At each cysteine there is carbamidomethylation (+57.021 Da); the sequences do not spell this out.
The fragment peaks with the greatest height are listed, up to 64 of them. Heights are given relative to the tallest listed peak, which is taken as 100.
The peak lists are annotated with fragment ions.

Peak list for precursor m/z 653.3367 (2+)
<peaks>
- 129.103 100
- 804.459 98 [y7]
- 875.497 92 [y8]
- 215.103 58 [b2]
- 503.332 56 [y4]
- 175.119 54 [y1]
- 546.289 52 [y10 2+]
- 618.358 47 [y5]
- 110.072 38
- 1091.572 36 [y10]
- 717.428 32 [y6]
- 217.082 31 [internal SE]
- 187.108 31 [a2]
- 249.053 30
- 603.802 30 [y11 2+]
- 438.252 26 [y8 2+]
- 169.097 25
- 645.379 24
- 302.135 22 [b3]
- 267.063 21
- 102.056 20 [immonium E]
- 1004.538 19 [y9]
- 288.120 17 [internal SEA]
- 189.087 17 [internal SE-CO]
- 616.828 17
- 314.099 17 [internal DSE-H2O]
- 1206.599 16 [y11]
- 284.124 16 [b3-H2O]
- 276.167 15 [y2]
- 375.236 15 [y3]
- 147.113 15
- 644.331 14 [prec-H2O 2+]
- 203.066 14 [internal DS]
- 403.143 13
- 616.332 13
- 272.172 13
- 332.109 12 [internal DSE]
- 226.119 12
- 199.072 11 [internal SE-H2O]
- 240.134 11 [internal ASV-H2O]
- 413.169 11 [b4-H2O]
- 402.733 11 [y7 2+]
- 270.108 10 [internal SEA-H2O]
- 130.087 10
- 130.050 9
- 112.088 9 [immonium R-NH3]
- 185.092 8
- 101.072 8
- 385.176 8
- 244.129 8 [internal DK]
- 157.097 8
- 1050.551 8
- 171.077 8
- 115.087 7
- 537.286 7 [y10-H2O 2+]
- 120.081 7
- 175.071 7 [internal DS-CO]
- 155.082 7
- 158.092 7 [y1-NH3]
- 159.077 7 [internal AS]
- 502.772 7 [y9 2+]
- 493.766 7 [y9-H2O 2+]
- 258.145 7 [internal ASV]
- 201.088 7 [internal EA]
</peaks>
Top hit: VDSEASVDKVTR [very strong, 99%]
PTMs: none
Molecular formula: C53H92N16O22
Bonds covered: 11 of 11
Protein match: Delta-1-pyrroline-5-carboxylate synthase (ALDH18A1, P54886)
Measured neutral mass: 1304.659 Da
Stretches of unproven order: none

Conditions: The sample comes from Homo sapiens. The method of fragmentation was HCD.